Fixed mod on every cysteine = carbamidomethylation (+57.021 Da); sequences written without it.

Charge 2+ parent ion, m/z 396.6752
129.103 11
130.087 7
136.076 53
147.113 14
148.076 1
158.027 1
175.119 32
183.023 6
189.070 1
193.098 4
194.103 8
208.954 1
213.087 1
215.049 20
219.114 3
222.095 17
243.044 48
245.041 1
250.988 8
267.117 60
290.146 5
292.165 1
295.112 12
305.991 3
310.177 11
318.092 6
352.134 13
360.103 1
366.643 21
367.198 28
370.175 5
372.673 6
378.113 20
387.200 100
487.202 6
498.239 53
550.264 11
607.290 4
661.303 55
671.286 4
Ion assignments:
129.10 → y1-H2O
130.09 → y1-NH3
136.08 → immonium Y
147.11 → y1
189.07 → int MG
267.12 → a2
292.17 → y2-H2O
295.11 → b2
310.18 → y2
352.13 → int YMG
367.20 → y3
498.24 → y4
661.30 → y5
Interpretation: MYMGYK
Assignment confidence: very high
Molecular formula: C36H53N7O9S2 | Calculated monoisotopic mass: 791.3346 Da | Precursor error: +1.5 ppm | Intensity explained: 48% | Protein: Decapping and exoribonuclease protein (DXO, O77932) | Stretches of unproven order: none

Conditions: This sample is of Homo sapiens origin. Fragmented using HCD.